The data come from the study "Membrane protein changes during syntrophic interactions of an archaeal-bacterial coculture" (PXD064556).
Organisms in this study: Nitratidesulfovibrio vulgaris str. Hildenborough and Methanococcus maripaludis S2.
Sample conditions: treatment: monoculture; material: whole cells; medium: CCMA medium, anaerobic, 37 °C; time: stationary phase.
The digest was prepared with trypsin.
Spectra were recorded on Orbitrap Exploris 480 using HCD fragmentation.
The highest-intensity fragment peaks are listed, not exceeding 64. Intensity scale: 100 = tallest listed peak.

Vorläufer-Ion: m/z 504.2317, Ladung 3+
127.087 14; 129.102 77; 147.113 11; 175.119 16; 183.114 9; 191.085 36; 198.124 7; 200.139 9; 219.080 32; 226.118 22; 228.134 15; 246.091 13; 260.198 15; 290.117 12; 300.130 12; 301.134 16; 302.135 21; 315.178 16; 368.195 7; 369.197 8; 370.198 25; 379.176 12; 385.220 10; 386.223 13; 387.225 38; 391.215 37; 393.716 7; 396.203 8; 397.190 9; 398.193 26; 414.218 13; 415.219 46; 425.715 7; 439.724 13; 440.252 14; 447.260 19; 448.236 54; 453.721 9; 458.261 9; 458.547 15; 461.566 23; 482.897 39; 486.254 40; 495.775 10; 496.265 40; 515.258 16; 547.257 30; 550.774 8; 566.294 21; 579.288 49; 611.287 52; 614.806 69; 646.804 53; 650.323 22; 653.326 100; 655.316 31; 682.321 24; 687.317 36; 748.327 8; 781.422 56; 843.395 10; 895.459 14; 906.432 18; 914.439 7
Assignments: {"175.119": "y1 +R", "379.176": "y3 +GM(ox)", "425.715": "y7^2+", "547.257": "y10^2+ +GAD", "611.287": "y12^2+ +GA", "646.804": "y13^2+ +A", "682.321": "y14^2+ +A", "219.080": "b2 +M(ox)A", "290.117": "b3 +A", "315.178": "y3-CH4SO", "393.716": "y7-CH4SO^2+", "515.258": "y10-CH4SO^2+", "579.288": "y12-CH4SO^2+", "614.806": "y13-CH4SO^2+", "650.323": "y14-CH4SO^2+", "226.118": "b3-CH4SO", "191.085": "a2", "482.897": "precursor-CH4SO^3+"}
Candidates, best first:
  M(ox)AAGAGADRISDGM(ox)R (confident)
Modified residues: oxidation on M1 and oxidation on M14 | Theoretical neutral mass: 1509.6664 Da | Cleavages seen: 7 of 14 | From protein: Large ribosomal subunit protein uL16 (rpl10e, Q6LXR0) | Species: Methanococcus maripaludis | Neutral mass: 1509.673 Da | Stretches of unproven order: G4-A5, G6-D8, R9-D12, G13-M14
Likely interfering peptide: LNKSEYVR (2+, m/z 504.78): b2 228.134, y4 566.294, y5 653.326, y6 781.422, y7 895.459